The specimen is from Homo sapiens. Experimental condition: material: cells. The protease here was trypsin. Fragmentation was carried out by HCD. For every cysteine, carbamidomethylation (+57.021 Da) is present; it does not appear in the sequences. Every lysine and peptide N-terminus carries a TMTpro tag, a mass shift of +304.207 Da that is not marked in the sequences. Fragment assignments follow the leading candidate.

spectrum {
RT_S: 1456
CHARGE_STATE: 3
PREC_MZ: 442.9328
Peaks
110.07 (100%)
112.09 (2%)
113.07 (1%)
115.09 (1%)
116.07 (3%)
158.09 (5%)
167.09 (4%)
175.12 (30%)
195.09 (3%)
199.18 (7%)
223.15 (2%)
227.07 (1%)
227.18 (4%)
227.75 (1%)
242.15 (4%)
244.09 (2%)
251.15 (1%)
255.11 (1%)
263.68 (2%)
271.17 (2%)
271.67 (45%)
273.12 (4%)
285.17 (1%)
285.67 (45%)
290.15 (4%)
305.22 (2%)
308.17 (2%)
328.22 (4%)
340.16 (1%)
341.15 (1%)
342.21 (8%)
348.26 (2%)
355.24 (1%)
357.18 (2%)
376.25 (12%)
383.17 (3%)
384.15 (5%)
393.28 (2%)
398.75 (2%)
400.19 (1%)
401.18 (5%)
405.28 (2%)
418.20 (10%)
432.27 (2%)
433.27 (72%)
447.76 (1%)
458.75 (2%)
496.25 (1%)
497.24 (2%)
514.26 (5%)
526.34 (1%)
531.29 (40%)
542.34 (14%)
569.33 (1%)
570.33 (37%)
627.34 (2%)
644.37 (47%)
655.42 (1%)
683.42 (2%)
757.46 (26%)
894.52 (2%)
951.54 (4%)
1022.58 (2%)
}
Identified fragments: 175.12: y1 +R; 290.15: y2 +D; 418.20: y3 +Q; 531.29: y4 +L; 644.37: y5 +I; 757.46: y6 +L; 894.52: y7 +H; 447.76: y7++; 951.54: y8 +G; 376.25: b1 +A; 433.27: b2 +G; 570.33: b3 +H; 285.67: b3++; 683.42: b4 +L; 342.21: b4++; 398.75: b5++ +I; 158.09: y1-NH3; 273.12: y2-NH3; 400.19: y3-H2O; 401.18: y3-NH3; 514.26: y4-NH3; 627.34: y5-NH3; 348.26: a1; 405.28: a2; 542.34: a3; 655.42: a4; 167.09: int(GH-CO); 195.09: int(GH); 199.18: int(LI-CO); 223.15: int(HL-CO); 227.18: int(LI); 242.15: int(LQ); 244.09: int(QD); 251.15: int(HL); 308.17: int(GHL); 355.24: int(ILQ); 357.18: int(LQD); 110.07: imm. H; 112.09: imm. R-NH3; 305.22: tag ion
Plausible peptides:
  AGHLILQDR	firm
Error: +1.9 ppm; Explained intensity: 86%; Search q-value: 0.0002; Order taken from the database: none